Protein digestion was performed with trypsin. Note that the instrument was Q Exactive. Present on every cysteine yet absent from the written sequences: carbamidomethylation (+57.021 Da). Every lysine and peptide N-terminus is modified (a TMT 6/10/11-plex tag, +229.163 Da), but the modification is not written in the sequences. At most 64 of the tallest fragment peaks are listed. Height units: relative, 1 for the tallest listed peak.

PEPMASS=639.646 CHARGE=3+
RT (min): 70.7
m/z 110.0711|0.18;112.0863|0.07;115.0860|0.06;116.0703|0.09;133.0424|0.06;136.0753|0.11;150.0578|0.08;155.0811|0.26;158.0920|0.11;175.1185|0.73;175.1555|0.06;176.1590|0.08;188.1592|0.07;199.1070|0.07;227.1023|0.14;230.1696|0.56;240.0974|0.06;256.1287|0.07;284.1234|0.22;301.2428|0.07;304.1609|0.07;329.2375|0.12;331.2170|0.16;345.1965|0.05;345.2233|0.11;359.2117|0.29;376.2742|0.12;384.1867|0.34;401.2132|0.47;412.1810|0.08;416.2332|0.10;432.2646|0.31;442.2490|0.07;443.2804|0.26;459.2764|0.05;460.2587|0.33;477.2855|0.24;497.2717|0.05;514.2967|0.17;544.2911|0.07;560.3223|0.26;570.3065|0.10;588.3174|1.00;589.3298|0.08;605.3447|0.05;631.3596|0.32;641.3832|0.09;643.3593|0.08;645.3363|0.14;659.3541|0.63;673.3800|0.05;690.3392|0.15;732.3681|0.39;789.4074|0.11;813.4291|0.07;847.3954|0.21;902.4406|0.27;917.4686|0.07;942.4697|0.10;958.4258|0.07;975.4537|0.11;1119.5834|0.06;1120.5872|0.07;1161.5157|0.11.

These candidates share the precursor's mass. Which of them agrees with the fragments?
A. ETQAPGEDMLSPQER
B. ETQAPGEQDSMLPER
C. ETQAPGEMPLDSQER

Answer: B
How many b and y ions match? 10 for A, 15 for B and 10 for C.

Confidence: 99%
What each peak is: 112.0863 = Imm-R-NH3, 155.0811 = internal-PG, 158.0920 = y1-NH3, 175.1185 = y1, 199.1070 = internal-PE-CO, 227.1023 = internal-PE, 230.1696 = whole tag, 284.1234 = internal-PGE, 304.1609 = y2, 331.2170 = a1, 359.2117 = b1, 384.1867 = y3-NH3, 401.2132 = y3, 412.1810 = internal-PGEQ, 432.2646 = a2, 442.2490 = b2-H2O, 460.2587 = b2, 497.2717 = y4-NH3, 514.2967 = y4, 560.3223 = a3, 570.3065 = b3-H2O, 588.3174 = b3, 631.3596 = a4, 645.3363 = y5, 659.3541 = b4, 732.3681 = y6, 813.4291 = b6, 847.3954 = y7, 942.4697 = b7, 958.4258 = y8-NH3, 975.4537 = y8, 1161.5157 = y10